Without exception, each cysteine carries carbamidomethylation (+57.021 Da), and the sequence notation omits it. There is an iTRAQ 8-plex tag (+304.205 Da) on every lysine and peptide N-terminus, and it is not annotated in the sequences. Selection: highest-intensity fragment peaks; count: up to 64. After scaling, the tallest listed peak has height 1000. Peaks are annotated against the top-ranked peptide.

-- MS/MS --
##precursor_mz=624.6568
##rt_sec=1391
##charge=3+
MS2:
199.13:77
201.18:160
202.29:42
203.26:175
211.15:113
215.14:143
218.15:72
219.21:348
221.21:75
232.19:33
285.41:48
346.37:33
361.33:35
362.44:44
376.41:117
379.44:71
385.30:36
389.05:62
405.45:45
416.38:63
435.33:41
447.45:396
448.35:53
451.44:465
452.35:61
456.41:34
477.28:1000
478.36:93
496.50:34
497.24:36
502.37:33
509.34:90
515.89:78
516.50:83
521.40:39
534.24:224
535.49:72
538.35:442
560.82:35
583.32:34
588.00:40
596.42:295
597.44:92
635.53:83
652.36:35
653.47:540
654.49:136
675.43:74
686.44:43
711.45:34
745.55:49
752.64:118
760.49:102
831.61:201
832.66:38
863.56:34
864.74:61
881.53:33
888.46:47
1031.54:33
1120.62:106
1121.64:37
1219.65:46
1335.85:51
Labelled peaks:
y3 653.47
y1 451.44
y2 538.35
b2 447.45
b3 534.24
b6 831.61
y3 iso1 654.49
y4 752.64
b1 376.41
b8 1120.62
b5 760.49
y3-H2O 635.53
b3-H2O 516.50
b6²⁺ 416.38
y1 iso1 452.35
b2 iso1 448.35
b9 1219.65
b6 iso1 832.66
b8 iso1 1121.64
b8²⁺ 560.82
y5-H2O 863.56
b11²⁺ 711.45
b7²⁺ 496.50
y5 881.53
Possible sequences:
#1 AASPEACEVDSK | 99%
Modifications: only the fixed ones | Chemical formula: C64[13C]14H130N20[15N]2O28S | Theoretical neutral mass: 1870.9556 Da | Precursor error: -3.8 ppm | Intensity explained: 47% | Backbone bonds with an ion: 10 of 11 | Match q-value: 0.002 | Residues whose order the peaks leave open: P4-E5

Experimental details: Sample species: Rattus rattus. Recorded for this sample: material: INS-1E insulinoma cells; strain: INS-1E. Proteins were digested with trypsin. The peptide ions were fragmented by CID; the mass spectrometer was LTQ Orbitrap Velos. The fragment scans are low resolution (about ±0.5 m/z).